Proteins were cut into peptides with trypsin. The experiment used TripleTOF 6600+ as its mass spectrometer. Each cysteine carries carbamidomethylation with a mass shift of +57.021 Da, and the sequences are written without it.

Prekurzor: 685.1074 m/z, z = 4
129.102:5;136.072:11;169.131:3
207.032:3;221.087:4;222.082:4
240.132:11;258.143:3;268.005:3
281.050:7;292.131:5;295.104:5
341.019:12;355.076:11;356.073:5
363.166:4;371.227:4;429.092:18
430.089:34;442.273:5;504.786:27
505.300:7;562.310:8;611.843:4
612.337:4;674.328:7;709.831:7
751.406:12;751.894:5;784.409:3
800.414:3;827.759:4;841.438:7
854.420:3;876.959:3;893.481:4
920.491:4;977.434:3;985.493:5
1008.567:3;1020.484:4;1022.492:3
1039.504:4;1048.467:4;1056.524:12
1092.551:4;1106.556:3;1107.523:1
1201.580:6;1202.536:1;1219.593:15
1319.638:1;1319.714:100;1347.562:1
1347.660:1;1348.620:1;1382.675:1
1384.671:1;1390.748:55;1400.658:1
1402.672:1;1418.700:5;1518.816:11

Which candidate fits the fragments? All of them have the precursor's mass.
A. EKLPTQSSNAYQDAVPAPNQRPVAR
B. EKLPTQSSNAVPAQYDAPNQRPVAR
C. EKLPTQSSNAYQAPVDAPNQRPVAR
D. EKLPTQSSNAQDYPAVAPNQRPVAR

EKLPTQSSNAYQAPVDAPNQRPVAR (C).

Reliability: 0.98
Assignments:
y_4	442.27
y_9	1008.57
y_9 2+	504.79
y_10 2+	562.31
y_11 2+	611.84
y_12	1319.71
y_13	1390.75
y_14	1518.82
y_15 2+	841.44
y_16 2+	876.96
b_2	258.14
b_3	371.23
b_7	784.41
b_9	985.49
b_10	1056.52
b_11	1219.59
b_12	1347.66
b_12 2+	674.33
b_13	1418.70
y_8-NH3	920.49
y_10-NH3	1106.56
y_14-NH3 2+	751.41
b_2-H2O	240.13
b_8-NH3	854.42
b_10-NH3	1039.50
b_11-H2O	1201.58
b_13-H2O	1400.66
internal-AYQ	363.17